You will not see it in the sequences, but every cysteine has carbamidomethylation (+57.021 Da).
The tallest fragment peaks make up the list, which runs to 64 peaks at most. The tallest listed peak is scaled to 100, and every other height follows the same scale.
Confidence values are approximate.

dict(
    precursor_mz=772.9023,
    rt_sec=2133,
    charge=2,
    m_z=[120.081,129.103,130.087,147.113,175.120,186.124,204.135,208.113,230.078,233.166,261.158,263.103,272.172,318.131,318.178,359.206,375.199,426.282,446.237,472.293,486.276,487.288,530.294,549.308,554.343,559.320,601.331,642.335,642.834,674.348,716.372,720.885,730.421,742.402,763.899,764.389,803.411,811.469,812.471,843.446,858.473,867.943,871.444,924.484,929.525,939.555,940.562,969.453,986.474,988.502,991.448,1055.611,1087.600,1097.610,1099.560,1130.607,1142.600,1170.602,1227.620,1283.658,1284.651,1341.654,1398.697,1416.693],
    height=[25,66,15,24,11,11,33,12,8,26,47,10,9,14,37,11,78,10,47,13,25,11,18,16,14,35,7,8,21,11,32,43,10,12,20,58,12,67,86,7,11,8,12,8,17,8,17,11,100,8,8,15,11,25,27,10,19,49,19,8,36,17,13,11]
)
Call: RGIVQGMEDIAGGGGK
ID confidence: 99%
Modifications: none
Molecular formula: C63H109N21O22S
Calculated monoisotopic mass: 1543.7777 Da
Explained intensity: 56%
Measured neutral mass: 1543.790 Da
Residues the ladder does not order: R1-V4, G6-M7
Peaks accounted for: y(1) +K 147.113, y(2) +G 204.135, y(3) +G 261.158, y(4) +G 318.178, y(5) +G 375.199, y(6) +A 446.237, y(7) +I 559.320, y(8) +D 674.348, y(11) +GME 991.448, b(4) 426.282, b(5) +Q 554.343, b(7) +GM 742.402, b(8) +E 871.444, b(9) +D 986.474, b(10) +I 1099.560, b(11) +A 1170.602, b(12) +G 1227.620, b(13) +G 1284.651, b(14) +G 1341.654, b(15) +G 1398.697, y(1)-H2O 129.103, y(1)-NH3 130.087, y(2)-H2O 186.124, b(9)-NH3 969.453, a(11) 1142.600, precursor-H2O²⁺ 763.899, precursor-NH3²⁺ 764.389
Another precursor seems to contribute: IFNDDKPLELSPR (2+), giving y(1) 175.120, y(2) 272.172, y(3) 359.206, y(5) 601.331, y(7) 811.469, y(11) 1283.658

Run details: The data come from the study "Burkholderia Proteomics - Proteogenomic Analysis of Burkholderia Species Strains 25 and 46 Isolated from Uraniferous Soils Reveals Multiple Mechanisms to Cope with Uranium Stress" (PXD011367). In terms of species, the sample is from Burkholderia sp. H5.7(2011). Conditions of this sample: strain: SRS-46; genome: SAMN08567954; material: cells; treatment: untreated (no uranium); dose: 0 µM uranium; time: 1 day; medium: 4 M medium with 0.04% yeast extract. The digestion used trypsin. Run on Q Exactive.